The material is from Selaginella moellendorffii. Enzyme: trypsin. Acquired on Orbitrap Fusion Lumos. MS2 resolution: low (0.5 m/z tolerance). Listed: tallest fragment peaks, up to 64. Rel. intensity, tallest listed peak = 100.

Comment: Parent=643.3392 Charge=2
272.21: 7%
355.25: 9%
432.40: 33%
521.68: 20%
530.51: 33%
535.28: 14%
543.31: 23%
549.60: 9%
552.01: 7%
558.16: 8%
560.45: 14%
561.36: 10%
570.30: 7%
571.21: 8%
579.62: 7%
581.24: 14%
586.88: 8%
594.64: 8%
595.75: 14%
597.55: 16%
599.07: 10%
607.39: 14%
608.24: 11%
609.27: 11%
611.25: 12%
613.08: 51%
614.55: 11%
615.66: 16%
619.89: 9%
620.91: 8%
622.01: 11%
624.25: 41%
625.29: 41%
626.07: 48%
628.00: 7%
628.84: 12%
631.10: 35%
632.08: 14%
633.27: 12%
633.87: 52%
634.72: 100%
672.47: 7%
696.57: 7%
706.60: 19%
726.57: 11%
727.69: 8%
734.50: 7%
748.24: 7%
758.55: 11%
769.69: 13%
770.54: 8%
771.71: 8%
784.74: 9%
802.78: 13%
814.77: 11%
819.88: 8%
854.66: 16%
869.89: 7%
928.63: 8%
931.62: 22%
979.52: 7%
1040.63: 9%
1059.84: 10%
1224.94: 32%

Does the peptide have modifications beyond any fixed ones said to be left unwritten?
No modifications to list.

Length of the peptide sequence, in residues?
The peptide is 11 residues long.

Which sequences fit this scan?
LLQEEIQGEAR (prob. 0.99)

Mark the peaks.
[(432.40, "y(4)+"), (560.45, "y(5)+"), (931.62, "y(8)+"), (530.51, "y(9)++"), (586.88, "y(10)++"), (355.25, "b(3)+"), (726.57, "b(6)+"), (854.66, "b(7)+"), (1040.63, "b(9)+"), (634.72, "precursor-H2O++")]

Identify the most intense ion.
The ion precursor-H2O++ gives the peak at m/z 634.72; it corresponds to the whole peptide after loss of water.

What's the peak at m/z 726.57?
Peak m/z 726.57 -> b(6)+: the first 6 residues (LLQEEI), charge 1+.

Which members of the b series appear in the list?
b3, b6, b7 and b9.

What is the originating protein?
DUF7642 domain-containing protein (SELMODRAFT_186275, D8T800), residues 7 to 17; number of other genes with the same peptide: 1.